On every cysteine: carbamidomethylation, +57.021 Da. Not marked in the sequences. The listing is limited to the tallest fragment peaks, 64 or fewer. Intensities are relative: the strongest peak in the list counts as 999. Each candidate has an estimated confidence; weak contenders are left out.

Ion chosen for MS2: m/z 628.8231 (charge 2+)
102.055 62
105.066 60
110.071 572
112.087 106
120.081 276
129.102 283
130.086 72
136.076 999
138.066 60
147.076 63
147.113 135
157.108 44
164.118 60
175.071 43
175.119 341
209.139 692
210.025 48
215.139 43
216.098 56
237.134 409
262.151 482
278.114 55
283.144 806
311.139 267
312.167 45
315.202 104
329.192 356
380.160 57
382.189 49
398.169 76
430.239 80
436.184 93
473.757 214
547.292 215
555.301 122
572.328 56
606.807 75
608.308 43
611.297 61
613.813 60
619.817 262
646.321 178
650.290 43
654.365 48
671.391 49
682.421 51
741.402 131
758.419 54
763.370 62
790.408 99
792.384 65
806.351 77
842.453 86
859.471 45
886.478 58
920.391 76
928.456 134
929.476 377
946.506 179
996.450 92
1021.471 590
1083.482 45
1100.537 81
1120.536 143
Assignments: 175.119 -> y1, 329.192 -> y3, 572.328 -> y5, 671.391 -> y6, 758.419 -> y7, 859.471 -> y8, 430.239 -> y8(2+), 946.506 -> y9, 473.757 -> y9(2+), 547.292 -> y10(2+), 311.139 -> b2, 398.169 -> b3, 928.456 -> b8, 157.108 -> y1-H2O, 312.167 -> y3-NH3, 555.301 -> y5-NH3, 654.365 -> y6-NH3, 741.402 -> y7-NH3, 842.453 -> y8-NH3, 929.476 -> y9-NH3, 380.160 -> b3-H2O, 283.144 -> a2, 619.817 -> parent-H2O(2+), 112.087 -> immonium R-NH3, 120.081 -> immonium F, 136.076 -> immonium Y
Best match: YFSTSVSRPGR, 99%
Modified residues: none
Elemental formula: C55H85N17O17
Calculated mass: 1255.6309 Da
Bonds covered: 8 of 10
Measured neutral mass: 1255.632 Da

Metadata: The origin of the sample is Homo sapiens. Sample conditions: strain: primary erythroid progenitor (CFU-E) cells; material: whole cell lysate; clinical group: healthy donor; treatment: unstimulated, growth factor deprived; method: label-free LC-MS/MS, Q Exactive. These are HCD spectra.